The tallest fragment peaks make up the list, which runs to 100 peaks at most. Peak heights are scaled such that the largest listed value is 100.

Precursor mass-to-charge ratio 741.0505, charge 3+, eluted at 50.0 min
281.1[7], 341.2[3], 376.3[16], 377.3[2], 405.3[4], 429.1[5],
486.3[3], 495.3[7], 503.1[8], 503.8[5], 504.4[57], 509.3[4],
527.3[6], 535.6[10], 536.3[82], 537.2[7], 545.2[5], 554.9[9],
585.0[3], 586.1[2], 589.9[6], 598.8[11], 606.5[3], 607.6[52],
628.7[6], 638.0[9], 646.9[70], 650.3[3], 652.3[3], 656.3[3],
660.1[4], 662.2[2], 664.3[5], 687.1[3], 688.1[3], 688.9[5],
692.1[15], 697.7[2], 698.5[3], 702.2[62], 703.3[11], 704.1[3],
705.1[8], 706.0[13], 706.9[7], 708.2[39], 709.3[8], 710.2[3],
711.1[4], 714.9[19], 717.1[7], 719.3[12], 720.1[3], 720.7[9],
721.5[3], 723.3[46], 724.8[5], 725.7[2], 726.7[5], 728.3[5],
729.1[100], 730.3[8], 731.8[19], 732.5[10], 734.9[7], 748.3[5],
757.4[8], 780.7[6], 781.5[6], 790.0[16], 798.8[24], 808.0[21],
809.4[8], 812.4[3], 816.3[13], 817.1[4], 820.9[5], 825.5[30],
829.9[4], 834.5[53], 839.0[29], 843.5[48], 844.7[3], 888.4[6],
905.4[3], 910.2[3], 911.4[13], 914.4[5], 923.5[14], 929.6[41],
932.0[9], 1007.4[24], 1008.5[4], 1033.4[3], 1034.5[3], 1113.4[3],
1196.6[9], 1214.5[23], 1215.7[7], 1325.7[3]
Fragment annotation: y1 at 376.3; y2 at 536.3; y3 at 607.6; y4 at 708.2; y5 at 809.4; y7 at 1007.4; y7^2 at 504.4; y8^2 at 554.9; y10^2 at 646.9; y12^2 at 781.5; y13^2 at 839.0; y15^2 at 932.0; b5 at 545.2; b7 at 816.3; b8 at 929.6; b11 at 1214.5; b14^2 at 757.4; b15^2 at 808.0; b16^2 at 843.5; y10-H2O^2 at 638.0; b3-H2O at 341.2; b5-H2O at 527.3; b8-H2O at 911.4; b11-H2O at 1196.6; b15-H2O^2 at 798.8; b16-H2O^2 at 834.5; y9^2 or b11-H2O^2 at 598.8; y1 M+1 at 377.3; y2 M+1 at 537.2; y4 M+1 at 709.3; b7 M+1 at 817.1; b11 M+1 at 1215.7
Proposed peptide: ETQSVDRLPSTPTTTAC(+57.02)K(+229.16), secure
Mods: carbamidomethylation on C17 and a TMT 6/10/11-plex tag on K18 | Theoretical neutral mass: 2220.1259 Da | Precursor error: +1.7 ppm | Share of listed intensity explained: 54% | Bonds covered: 12 of 17 | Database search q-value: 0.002 | Protein match: La-related protein 4B (Larp4b, Q6A0A2) | Species: Mus musculus | Order not shown by the fragments: E1-Q3, S4-V5, P9-S10, P12-T13

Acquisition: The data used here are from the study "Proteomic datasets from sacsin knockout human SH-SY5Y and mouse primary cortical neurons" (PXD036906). Sample origin: Mus musculus. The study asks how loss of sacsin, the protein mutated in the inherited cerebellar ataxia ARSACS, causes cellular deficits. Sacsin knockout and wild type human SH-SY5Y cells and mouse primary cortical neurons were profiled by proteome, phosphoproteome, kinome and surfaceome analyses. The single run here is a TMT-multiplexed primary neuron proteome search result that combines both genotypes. The peptides result from digestion with trypsin. MS2 fragmentation method: CID. Expect fragment mass errors of up to 0.5 m/z.